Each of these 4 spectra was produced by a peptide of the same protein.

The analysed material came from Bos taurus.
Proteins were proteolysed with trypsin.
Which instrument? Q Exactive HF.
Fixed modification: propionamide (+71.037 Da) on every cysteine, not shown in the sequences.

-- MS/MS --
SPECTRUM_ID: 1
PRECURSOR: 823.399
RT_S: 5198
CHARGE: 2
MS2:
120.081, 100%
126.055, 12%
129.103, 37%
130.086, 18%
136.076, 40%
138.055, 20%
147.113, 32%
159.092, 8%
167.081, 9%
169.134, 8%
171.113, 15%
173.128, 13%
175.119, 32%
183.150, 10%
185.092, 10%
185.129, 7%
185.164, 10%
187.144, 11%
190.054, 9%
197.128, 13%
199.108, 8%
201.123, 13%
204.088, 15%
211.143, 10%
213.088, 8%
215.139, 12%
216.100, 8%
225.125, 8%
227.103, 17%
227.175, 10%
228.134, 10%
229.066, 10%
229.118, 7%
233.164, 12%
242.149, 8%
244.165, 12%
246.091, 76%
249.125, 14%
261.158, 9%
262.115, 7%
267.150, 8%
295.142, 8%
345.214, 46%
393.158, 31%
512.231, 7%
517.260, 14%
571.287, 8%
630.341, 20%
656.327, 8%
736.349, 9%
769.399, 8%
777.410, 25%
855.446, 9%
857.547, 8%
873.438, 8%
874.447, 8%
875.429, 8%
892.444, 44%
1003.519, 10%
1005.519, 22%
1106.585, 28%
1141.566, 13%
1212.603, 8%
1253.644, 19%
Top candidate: MNFFTLN(deam)FLGDPTK, 99%
Interpreted peaks: [(120.081, "F immonium"), (129.103, "y1-H2O"), (130.086, "y1-NH3"), (147.113, "y1"), (171.113, "int(LG)"), (185.092, "int(DP-CO)"), (187.144, "int(TL-CO)"), (197.128, "int(TL-H2O)"), (199.108, "int(PT)"), (201.123, "int(LN(deam)-CO)"), (213.088, "int(DP)"), (215.139, "int(TL)"), (229.066, "b2-NH3"), (229.118, "int(LN(deam))"), (233.164, "int(FL-CO)"), (246.091, "b2"), (249.125, "int(FT)"), (261.158, "int(FL)"), (267.150, "int(FF-CO)"), (295.142, "int(FF)"), (345.214, "y3"), (393.158, "b3"), (517.260, "y5"), (630.341, "y6"), (736.349, "b6-H2O"), (777.410, "y7"), (874.447, "y8-H2O"), (875.429, "y8-NH3"), (892.444, "y8"), (1005.519, "y9"), (1106.585, "y10"), (1253.644, "y11")]

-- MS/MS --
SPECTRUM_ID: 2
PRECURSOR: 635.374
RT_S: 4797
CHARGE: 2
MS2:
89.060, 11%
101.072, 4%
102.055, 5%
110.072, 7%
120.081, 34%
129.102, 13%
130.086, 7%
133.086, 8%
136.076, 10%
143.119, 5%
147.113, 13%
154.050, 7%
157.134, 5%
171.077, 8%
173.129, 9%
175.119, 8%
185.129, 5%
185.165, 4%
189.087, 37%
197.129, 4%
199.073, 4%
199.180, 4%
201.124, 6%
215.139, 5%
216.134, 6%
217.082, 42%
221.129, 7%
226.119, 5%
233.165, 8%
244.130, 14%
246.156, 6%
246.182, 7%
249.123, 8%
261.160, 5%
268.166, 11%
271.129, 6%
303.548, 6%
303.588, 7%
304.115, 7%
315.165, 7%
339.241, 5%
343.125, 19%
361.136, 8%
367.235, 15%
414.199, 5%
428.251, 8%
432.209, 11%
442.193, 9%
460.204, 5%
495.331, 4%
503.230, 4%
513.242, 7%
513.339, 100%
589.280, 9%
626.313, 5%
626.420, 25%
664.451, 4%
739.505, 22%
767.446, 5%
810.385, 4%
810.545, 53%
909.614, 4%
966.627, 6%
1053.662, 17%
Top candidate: SESGVALIPGLVK, 99%
Interpreted peaks: [(102.055, "E immonium"), (129.102, "y1-H2O"), (130.086, "y1-NH3"), (147.113, "y1"), (157.134, "int(AL-CO)"), (185.129, "int(AL)"), (189.087, "a2"), (199.073, "b2-H2O"), (217.082, "b2"), (226.119, "int(SGV-H2O)"), (244.130, "int(SGV)"), (246.182, "y2"), (268.166, "int(IPG)"), (304.115, "b3"), (315.165, "int(SGVA)"), (343.125, "b4-H2O"), (361.136, "b4"), (367.235, "int(PGLV)"), (432.209, "a5"), (442.193, "b5-H2O"), (460.204, "b5"), (513.339, "y5"), (626.313, "b7-H2O"), (626.420, "y6"), (739.505, "y7"), (810.545, "y8"), (909.614, "y9"), (966.627, "y10"), (1053.662, "y11")]

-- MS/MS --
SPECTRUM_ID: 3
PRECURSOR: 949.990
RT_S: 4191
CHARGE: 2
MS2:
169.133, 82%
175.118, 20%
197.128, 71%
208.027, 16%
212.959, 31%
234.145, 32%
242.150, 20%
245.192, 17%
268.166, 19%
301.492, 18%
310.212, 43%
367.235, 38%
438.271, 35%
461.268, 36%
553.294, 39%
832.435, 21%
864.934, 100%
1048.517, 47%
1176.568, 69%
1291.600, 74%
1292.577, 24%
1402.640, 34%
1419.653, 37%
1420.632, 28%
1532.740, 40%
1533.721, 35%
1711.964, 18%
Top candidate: GIPVLQDGASEEEINLSK, 99%
Interpreted peaks: [(169.133, "int(PV-CO)"), (197.128, "int(PV)"), (234.145, "y2"), (242.150, "int(LQ)"), (268.166, "b3"), (310.212, "int(IPV)"), (367.235, "b4"), (438.271, "int(PVLQ)"), (461.268, "y4"), (553.294, "int(PVLQD)"), (832.435, "y7"), (864.934, "y16++"), (1048.517, "y9"), (1176.568, "y11"), (1291.600, "y12"), (1402.640, "y13-NH3"), (1419.653, "y13"), (1532.740, "y14")]

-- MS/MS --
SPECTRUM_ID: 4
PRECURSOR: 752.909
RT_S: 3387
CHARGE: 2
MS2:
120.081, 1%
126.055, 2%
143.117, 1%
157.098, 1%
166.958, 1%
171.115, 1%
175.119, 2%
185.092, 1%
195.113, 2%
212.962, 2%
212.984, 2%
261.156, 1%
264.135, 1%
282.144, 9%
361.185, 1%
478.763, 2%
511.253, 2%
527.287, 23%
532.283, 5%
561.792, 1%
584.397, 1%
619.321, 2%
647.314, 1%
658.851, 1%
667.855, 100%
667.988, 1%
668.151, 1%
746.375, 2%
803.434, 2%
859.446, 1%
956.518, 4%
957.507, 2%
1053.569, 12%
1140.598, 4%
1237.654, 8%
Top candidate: GLPPSPPIVDTAQGR, 99%
Interpreted peaks: [(143.117, "a2"), (157.098, "int(PS-CO)"), (171.115, "b2"), (175.119, "y1"), (185.092, "int(PS)"), (195.113, "int(PP)"), (264.135, "int(PPS-H2O)"), (282.144, "int(PPS)"), (478.763, "y9++"), (527.287, "y10++"), (532.283, "y5"), (561.792, "y11-H2O++"), (619.321, "y12++"), (647.314, "y6"), (658.851, "y13-H2O++"), (667.855, "y13++"), (746.375, "y7"), (956.518, "y9"), (1053.569, "y10"), (1140.598, "y11"), (1237.654, "y12")]

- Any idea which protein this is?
  Carboxylic ester hydrolase (BREH1, F6RL89).

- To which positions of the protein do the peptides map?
  GLPPSPPIVDTAQGR (19-33), SESGVALIPGLVK (246-258), MNFFTLNFLGDPTK (301-314), GIPVLQDGASEEEINLSK (477-494).

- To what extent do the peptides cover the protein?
  The protein has 567 residues and they cover 60 of them (11%).